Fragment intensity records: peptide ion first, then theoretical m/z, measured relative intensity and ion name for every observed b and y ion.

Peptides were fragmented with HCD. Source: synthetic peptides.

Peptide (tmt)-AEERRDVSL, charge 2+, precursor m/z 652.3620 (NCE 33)
132.102;1 [y1]
219.134;4 [y2]
301.207;6 [b1]
373.219;3 [y6++]
430.250;38 [b2]
436.251;53 [b5++]
437.741;11 [y7++]
493.764;100 [b6++]
543.299;28 [b7++]
559.292;58 [b3]
586.815;36 [b8++]
589.330;15 [y5]
715.394;13 [b4]
745.432;35 [y6]
874.474;15 [y7]

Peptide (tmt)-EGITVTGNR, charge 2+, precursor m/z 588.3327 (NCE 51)
175.119;85 [y1]
289.162;7 [y2]
346.183;13 [y3]
359.213;53 [b1]
416.234;100 [b2]
447.231;12 [y4]
529.318;75 [b3]
546.299;7 [y5]
630.366;54 [b4]
647.347;6 [y6]
729.434;6 [b5]
817.453;8 [y8]
830.482;1 [b6]

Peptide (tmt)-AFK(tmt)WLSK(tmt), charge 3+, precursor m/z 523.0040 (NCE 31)
463.308;100 [y2]
496.310;100 [b4++]
552.852;100 [b5++]
633.902;100 [y6++]

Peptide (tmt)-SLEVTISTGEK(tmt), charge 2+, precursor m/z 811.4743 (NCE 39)
317.202;58 [b1]
376.276;52 [y1]
430.286;33 [b2]
505.318;9 [y2]
559.329;100 [b3]
562.340;28 [y3]
658.397;40 [b4]
663.387;21 [y4]
750.419;48 [y5]
759.445;40 [b5]
863.504;15 [y6]
872.529;14 [b6]
959.561;8 [b7]
964.551;24 [y7]
1060.609;2 [b8]
1063.620;12 [y8]
1117.630;1 [b9]
1192.662;7 [y9]
1246.673;4 [b10]
1305.746;4 [y10]

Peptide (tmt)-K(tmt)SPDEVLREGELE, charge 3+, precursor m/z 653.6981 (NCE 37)
148.060;19 [y1]
261.145;15 [y2]
294.218;18 [b1++]
337.734;23 [b2++]
386.260;1 [b3++]
443.774;100 [b4++]
508.295;34 [b5++]
557.829;27 [b6++]
587.428;5 [b1]
614.371;15 [b7++]
674.460;2 [b2]
845.436;5 [y7]
849.975;7 [b11++]
886.540;2 [b4]
944.505;8 [y8]
1015.582;1 [b5]
1073.547;20 [y9]
1188.574;3 [y10]
1285.627;8 [y11]
1372.659;5 [y12]

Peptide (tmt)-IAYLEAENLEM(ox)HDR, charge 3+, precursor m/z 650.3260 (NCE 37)
175.119;25 [y1]
214.106;2 [y3++]
287.624;2 [y4++]
290.146;9 [y2]
343.254;17 [b1]
352.145;1 [y5++]
408.687;2 [y6++]
414.291;43 [b2]
427.205;12 [y3]
465.709;1 [y7++]
574.240;8 [y4]
577.355;100 [b3]
690.439;55 [b4]
703.283;13 [y5]
816.367;5 [y6]
819.481;57 [b5]
890.518;21 [b6]
1019.561;11 [b7]
1059.452;3 [y8]
1130.490;2 [y9]
1133.604;7 [b8]

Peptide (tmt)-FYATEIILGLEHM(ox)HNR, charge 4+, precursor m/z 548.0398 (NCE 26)
175.119;4 [y1]
355.661;5 [y5++]
374.854;2 [y9+++]
412.549;4 [y10+++]
420.182;8 [y6++]
450.243;3 [y11+++]
476.725;5 [y7++]
505.235;95 [y8++]
540.302;9 [b2]
561.777;100 [y9++]
611.339;24 [b3]
618.319;86 [y10++]
674.861;30 [y11++]
710.315;5 [y5]
712.387;17 [b4]
739.383;15 [y12++]
789.906;5 [y13++]
841.429;75 [b5]
954.513;35 [b6]
1009.463;3 [y8]
1067.597;5 [b7]

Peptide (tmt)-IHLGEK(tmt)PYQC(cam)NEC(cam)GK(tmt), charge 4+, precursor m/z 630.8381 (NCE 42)
240.660;13 [b2++]
297.168;4 [y3++]
297.202;5 [b3++]
325.713;13 [b4++]
343.254;42 [b1]
376.276;22 [y1]
379.578;35 [b6+++]
390.234;18 [b5++]
411.929;9 [b7+++]
433.297;100 [y2]
466.283;5 [b8+++]
480.313;72 [b2]
508.969;5 [b9+++]
568.863;86 [b6++]
593.328;51 [y3]
617.390;6 [b7++]
650.419;4 [b4]
698.921;19 [b8++]
722.370;12 [y4]
762.951;11 [b9++]
779.461;12 [b5]
836.413;5 [y5]
899.987;2 [b11++]
996.444;4 [y6]

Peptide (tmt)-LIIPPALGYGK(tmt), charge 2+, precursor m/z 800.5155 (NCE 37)
343.254;44 [b1]
376.276;5 [y1]
433.297;12 [y2]
456.338;87 [b2]
467.782;4 [y7++]
516.308;25 [y8++]
569.422;64 [b3]
596.361;7 [y3]
653.382;16 [y4]
666.475;1 [b4]
766.466;11 [y5]
834.565;1 [b6]
837.503;8 [y6]
934.556;22 [y7]
1031.609;100 [y8]
1144.693;11 [y9]
1257.777;4 [y10]

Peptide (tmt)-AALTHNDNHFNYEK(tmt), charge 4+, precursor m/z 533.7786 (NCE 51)
301.207;54 [b1]
362.221;10 [b5++]
372.244;100 [b2]
376.276;39 [y1]
419.243;9 [b6++]
476.756;19 [b7++]
485.328;71 [b3]
505.318;22 [y2]
533.778;6 [b8++]
586.376;54 [b4]
602.307;2 [b9++]
668.382;12 [y3]
723.435;5 [b5]
782.425;7 [y4]
837.478;2 [b6]
929.493;2 [y5]
952.505;3 [b7]
1066.552;2 [y6]

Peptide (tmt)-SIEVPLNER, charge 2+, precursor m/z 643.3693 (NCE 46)
175.119;45 [y1]
304.162;7 [y2]
317.202;35 [b1]
418.204;5 [y3]
430.286;24 [b2]
559.329;100 [b3]
628.341;17 [y5]
658.397;33 [b4]
727.410;11 [y6]
755.450;2 [b5]
856.452;3 [y7]
969.536;2 [y8]

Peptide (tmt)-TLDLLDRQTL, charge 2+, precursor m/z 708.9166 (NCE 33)
132.102;6 [y1]
233.150;10 [y2]
444.302;14 [b2]
517.309;73 [y4]
528.816;42 [b7++]
559.329;100 [b3]
592.845;21 [b8++]
632.336;6 [y5]
643.369;36 [b9++]
672.413;23 [b4]
745.420;11 [y6]
785.497;24 [b5]
858.504;78 [y7]
900.524;58 [b6]
973.531;10 [y8]

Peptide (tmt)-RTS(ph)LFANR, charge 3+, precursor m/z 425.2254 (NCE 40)
175.119;74 [y1]
180.603;2 [y3++]
193.639;35 [b1++]
244.163;13 [b2++]
254.137;5 [y4++]
289.162;22 [y2]
327.662;5 [b3++]
360.199;98 [y3]
457.739;3 [b5++]
507.267;100 [y4]
620.352;25 [y5]

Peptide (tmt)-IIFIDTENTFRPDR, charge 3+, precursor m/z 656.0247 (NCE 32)
175.119;50 [y1]
343.254;20 [b1]
345.688;3 [y5++]
387.199;14 [y3]
396.212;2 [y6++]
453.233;29 [y7++]
456.338;16 [b2]
517.754;1 [y8++]
568.278;100 [y9++]
603.407;23 [b3]
625.792;3 [y10++]
682.334;4 [y11++]
716.491;10 [b4]
755.868;13 [y12++]
790.438;9 [b11++]
791.416;3 [y6]
812.410;26 [y13++]
831.518;50 [b5]
896.478;53 [b13++]
905.459;43 [y7]
932.565;4 [b6]
1061.608;7 [b7]
1175.651;1 [b8]